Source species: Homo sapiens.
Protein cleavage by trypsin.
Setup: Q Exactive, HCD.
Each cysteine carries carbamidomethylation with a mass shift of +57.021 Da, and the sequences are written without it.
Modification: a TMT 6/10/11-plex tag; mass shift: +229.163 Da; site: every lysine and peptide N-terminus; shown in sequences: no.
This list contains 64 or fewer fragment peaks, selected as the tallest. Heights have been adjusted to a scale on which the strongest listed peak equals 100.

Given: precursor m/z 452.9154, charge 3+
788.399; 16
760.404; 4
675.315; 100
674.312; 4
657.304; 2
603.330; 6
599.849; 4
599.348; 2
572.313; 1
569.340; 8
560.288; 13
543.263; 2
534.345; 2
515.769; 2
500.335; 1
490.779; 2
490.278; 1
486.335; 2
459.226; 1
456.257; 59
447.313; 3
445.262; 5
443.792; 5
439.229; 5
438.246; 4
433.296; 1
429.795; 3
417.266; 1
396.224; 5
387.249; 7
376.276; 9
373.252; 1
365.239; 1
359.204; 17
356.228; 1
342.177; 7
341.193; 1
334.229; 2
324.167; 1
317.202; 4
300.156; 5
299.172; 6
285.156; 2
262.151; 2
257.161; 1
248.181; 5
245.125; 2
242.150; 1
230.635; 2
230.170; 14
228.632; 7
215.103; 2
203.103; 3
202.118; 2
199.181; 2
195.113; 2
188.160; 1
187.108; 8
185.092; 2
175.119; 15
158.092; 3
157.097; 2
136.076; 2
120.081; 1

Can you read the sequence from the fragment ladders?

The 3+ precursor ion, m/z 452.9154, has neutral mass 1355.724 Da.

y ladder from the C-terminus, baseline water + proton = 19.018:
y1 175.119: +156.101 = R
y2 262.151: +87.032 = S
y3 359.204: +97.053 = P
y4 456.257: +97.053 = P
y5 569.340: +113.083 = L/I
Step from the last y ion to MH+: 787.39 = a gap (residues unknown)

b series read N-terminus first; origin at a proton (1.007):
b1 317.202: +316.195 = S with the terminal +229.16
b2 445.262: +128.060 = Q
b3 560.288: +115.026 = D
b4 675.315: +115.027 = D
b5 788.399: +113.084 = L/I

The peptide assignment is SQDDIIPPSR, for which the calculated mass is 1355.725 Da. The steps do not tell L from I, so the letters chosen there are not shown by the ladders.

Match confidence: near certain, 99%
Matched peaks: 157.097 -> PS-CO internal; 158.092 -> y1-NH3; 175.119 -> y1; 185.092 -> PS internal; 195.113 -> PP internal; 228.632 -> y4++; 230.170 -> tag ion; 245.125 -> y2-NH3; 262.151 -> y2; 317.202 -> b1; 341.193 -> y3-H2O; 342.177 -> y3-NH3; 359.204 -> y3; 417.266 -> a2; 438.246 -> y4-H2O; 439.229 -> y4-NH3; 445.262 -> b2; 456.257 -> y4; 543.263 -> b3-NH3; 560.288 -> b3; 569.340 -> y5; 657.304 -> b4-H2O; 675.315 -> b4; 760.404 -> a5; 788.399 -> b5